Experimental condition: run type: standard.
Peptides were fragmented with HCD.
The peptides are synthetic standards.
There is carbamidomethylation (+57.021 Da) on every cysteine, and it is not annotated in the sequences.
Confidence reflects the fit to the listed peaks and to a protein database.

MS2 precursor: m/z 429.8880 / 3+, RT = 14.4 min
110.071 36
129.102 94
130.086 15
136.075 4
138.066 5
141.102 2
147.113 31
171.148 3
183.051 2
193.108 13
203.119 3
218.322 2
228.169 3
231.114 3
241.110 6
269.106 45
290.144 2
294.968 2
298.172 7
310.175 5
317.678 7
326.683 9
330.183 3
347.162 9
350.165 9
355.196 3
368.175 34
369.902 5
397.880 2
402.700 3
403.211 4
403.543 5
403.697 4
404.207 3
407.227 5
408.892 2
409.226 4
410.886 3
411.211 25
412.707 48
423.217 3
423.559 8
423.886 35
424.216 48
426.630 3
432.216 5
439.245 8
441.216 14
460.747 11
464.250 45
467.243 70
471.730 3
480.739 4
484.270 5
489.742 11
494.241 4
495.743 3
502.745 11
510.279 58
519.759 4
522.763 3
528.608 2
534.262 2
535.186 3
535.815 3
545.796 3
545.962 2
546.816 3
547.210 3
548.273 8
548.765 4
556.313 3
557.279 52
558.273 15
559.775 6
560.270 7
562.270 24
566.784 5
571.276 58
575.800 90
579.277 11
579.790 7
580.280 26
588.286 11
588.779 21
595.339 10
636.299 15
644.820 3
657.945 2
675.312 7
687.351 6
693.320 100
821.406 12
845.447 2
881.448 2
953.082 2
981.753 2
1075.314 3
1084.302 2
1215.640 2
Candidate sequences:
1. HMVVKGGDGPYK (0.99)
Mods: none
Precursor error: -1.5 ppm
Intensity explained: 76%
Backbone bonds with an ion: 11 of 11
Precursor neutral mass: 1286.642 Da
Peak annotations: 110.071 -> Imm-H, 129.102 -> y1-H2O, 130.086 -> y1-NH3, 136.075 -> Imm-Y, 147.113 -> y1, 203.119 -> internal-MV-CO, 228.169 -> internal-VK, 231.114 -> internal-MV, 241.110 -> a2, 269.106 -> b2, 290.144 -> y5²⁺, 298.172 -> b5²⁺, 310.175 -> y2, 317.678 -> b6-H2O²⁺, 326.683 -> b6²⁺, 330.183 -> internal-MVV, 347.162 -> y7²⁺, 350.165 -> b3-H2O, 355.196 -> b7²⁺, 368.175 -> b3, 402.700 -> y8-NH3²⁺, 407.227 -> y3, 411.211 -> y8²⁺, 412.707 -> b8²⁺, 423.886 -> p-H2O³⁺, 424.216 -> p-NH3³⁺, 432.216 -> b9-H2O²⁺, 439.245 -> a4, 441.216 -> b9²⁺, 460.747 -> y9²⁺, 464.250 -> y4, 467.243 -> b4, 480.739 -> b10-H2O²⁺, 489.742 -> b10²⁺, 510.279 -> y10²⁺, 562.270 -> b11-H2O²⁺, 571.276 -> b11²⁺, 575.800 -> y11²⁺, 579.277 -> y5, 595.339 -> b5, 636.299 -> y6, 675.312 -> y7-H2O, 693.320 -> y7